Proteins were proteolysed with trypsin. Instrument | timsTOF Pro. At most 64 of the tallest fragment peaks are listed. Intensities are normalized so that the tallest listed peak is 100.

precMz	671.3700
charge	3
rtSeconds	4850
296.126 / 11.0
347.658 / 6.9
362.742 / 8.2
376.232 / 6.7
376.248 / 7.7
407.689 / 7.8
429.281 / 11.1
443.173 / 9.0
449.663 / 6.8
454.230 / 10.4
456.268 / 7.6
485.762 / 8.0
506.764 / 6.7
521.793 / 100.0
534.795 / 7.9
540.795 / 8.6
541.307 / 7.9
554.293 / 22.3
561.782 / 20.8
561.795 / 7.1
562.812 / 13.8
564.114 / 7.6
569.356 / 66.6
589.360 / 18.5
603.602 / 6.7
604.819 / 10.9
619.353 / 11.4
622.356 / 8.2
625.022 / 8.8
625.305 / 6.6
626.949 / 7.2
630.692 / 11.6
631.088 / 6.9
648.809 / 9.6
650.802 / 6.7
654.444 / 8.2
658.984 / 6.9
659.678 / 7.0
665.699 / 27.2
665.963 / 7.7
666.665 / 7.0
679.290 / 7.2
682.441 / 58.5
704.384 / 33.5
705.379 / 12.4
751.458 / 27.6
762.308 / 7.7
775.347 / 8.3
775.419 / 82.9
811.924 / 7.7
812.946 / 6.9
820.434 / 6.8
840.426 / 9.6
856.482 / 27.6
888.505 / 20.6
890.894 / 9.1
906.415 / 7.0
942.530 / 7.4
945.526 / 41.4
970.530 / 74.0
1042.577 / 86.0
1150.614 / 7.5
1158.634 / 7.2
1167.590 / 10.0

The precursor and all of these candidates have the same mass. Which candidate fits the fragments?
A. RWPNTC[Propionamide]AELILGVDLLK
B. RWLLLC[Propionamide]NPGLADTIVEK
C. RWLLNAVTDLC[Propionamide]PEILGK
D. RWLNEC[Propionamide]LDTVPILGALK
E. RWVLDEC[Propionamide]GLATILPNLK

Answer: B
The b and y ion matches total 1 for A, 14 for B, 2 for C, 2 for D and 0 for E.

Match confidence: confident
Peak labels: {"internal C[Propionamide]NPG": 443.173, "internal PGLAD": 454.230, "b3+": 456.268, "y10++": 521.793, "b9-NH3++": 554.293, "b9++": 562.812, "b4+": 569.356, "y5+": 589.360, "b10++": 619.353, "a5+": 654.444, "parent-NH3+++": 665.699, "b5+": 682.441, "y6+": 704.384, "y7+": 775.419, "b6+": 856.482, "y8+": 888.505, "a7+": 942.530, "y9+": 945.526, "b7+": 970.530, "y10+": 1042.577}